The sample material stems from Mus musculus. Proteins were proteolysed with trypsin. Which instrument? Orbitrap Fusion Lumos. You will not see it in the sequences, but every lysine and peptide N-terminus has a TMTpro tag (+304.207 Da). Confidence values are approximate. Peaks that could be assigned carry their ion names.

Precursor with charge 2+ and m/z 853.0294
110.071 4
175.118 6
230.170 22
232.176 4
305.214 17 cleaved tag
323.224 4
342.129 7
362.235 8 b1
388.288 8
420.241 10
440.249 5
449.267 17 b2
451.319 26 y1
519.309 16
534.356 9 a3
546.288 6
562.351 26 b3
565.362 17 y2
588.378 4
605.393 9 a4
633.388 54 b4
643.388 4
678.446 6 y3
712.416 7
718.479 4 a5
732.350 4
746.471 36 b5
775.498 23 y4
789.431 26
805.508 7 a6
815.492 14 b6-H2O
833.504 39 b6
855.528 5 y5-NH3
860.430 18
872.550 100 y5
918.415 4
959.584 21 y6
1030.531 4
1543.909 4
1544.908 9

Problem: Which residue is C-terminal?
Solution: Lysine, K.

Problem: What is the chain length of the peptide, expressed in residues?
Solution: Residue count: 11.

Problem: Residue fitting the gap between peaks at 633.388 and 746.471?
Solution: Spacing 113.083 -> leucine or isoleucine (L/I), residue mass 113.084.

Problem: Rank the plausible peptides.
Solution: GSLALSPPLNK - 99%

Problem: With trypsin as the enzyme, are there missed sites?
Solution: Missed cleavages: none.